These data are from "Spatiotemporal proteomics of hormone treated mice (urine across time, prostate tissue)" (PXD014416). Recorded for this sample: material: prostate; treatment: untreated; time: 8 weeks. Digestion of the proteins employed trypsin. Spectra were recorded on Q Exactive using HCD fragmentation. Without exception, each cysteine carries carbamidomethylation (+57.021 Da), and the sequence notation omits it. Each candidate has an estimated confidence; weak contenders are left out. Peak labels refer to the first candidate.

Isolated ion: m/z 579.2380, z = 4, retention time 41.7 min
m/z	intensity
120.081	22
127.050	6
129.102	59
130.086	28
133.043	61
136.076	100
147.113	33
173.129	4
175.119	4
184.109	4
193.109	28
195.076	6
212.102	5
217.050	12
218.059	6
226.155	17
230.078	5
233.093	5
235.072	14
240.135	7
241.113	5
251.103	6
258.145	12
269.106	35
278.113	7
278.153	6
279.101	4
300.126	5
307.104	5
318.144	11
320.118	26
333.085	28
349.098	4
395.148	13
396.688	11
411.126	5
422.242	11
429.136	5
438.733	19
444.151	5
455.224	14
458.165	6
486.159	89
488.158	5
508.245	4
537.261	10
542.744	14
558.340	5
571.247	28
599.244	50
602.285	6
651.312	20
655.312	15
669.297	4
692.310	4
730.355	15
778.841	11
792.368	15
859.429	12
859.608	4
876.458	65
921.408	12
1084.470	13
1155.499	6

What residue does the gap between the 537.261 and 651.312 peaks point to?
Peak-to-peak difference 114.051; matches asparagine (N), residue mass 114.043.

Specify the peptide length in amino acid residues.
19 residues.

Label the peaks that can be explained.
m/z 147.113: y1
m/z 422.242: y3
m/z 537.261: y4
m/z 651.312: y5
m/z 876.458: y7
m/z 438.733: y7^2
m/z 692.310: y11^2
m/z 269.106: b2
m/z 429.136: b3
m/z 486.159: b4
m/z 599.244: b5
m/z 300.126: b5^2
m/z 129.102: y1-18
m/z 130.086: y1-17
m/z 258.145: y2-17
m/z 859.429: y7-17
m/z 411.126: b3-18
m/z 241.113: a2
m/z 458.165: a4
m/z 571.247: a5
m/z 218.059: int CG
m/z 226.155: int PK
m/z 230.078: int ND
m/z 278.113: int YN
m/z 333.085: int CGD
m/z 349.098: int MCG
m/z 455.224: int DPKN
m/z 730.355: int PKNDFQ
m/z 120.081: imm F
m/z 133.043: imm C(cam)
m/z 136.076: imm Y

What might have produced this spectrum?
{"HMCGLCGDYNDDPKNDFQK": 0.99}
Apparently also in the isolation window: NPGNQAAYEHFETMK/3 at m/z 579.59, with b2 212.102, y2 278.153, y4 508.245, y5 655.312, y6 792.368, y7 921.408